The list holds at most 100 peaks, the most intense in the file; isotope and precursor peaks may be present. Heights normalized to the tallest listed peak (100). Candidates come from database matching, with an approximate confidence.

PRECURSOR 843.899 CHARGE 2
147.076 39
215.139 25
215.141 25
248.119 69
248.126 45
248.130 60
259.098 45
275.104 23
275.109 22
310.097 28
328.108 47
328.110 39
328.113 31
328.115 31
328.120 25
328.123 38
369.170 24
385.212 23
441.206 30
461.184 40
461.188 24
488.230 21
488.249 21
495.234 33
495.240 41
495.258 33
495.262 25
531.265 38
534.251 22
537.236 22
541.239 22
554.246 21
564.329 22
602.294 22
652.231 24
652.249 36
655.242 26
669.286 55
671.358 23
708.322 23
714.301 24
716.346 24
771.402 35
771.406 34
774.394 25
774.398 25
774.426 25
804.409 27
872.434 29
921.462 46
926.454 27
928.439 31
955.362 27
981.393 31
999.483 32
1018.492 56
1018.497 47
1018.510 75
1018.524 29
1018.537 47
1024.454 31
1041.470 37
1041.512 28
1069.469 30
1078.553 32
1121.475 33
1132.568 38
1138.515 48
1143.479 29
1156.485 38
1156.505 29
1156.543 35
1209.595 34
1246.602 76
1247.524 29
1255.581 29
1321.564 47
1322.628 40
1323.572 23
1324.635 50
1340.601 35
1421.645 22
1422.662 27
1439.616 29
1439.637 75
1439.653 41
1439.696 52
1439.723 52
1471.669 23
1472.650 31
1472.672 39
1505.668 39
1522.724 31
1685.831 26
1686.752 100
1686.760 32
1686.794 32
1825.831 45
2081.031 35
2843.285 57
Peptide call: DPDLNNPFKDPSVTQ
Reliability: almost certain
Modified residues: none
Theoretical neutral mass: 1685.7897 Da
Intensity explained: 27%
Bond coverage: 11 of 14
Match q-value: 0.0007
Source protein: Secretory carrier-associated membrane protein 1 (SCAMP1, O15126)
Protein positions: 11-25
Taxon: Homo sapiens
Observed mass: 1685.783 Da
Labelled peaks: 147.076 (y1), 248.126 (y2), 774.398 (y7), 921.462 (y8), 1018.524 (y9), 1132.568 (y10), 1246.602 (y11), 328.113 (b3), 441.206 (b4), 669.286 (b6), 1041.512 (b9), 1156.543 (b10), 1340.601 (b12), 1439.696 (b13), 671.358 (y12-H2O^2), 537.236 (b5-H2O), 652.249 (b6-NH3), 1024.454 (b9-NH3), 1138.515 (b10-H2O), 1322.628 (b12-H2O), 1323.572 (b12-NH3), 1421.645 (b13-H2O), 1422.662 (b13-NH3), 1522.724 (b14-H2O), 1686.794 (prec), 385.212 (PSVT internal), 488.249 (PFKD internal)

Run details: Sample organism: Homo sapiens. Sample details: run type: fraction series; strain: IHW09084; material: HLA-homozygous B lymphoblastoid cells; medium: RPMI with 15% fetal bovine serum and sodium pyruvate; extract: HLA-DQ-bound peptides (SPVL3 antibody affinity eluate); fraction: RP-HPLC fraction 21. The workflow contained no protease digestion step. Acquisition instrument: TripleTOF 5600.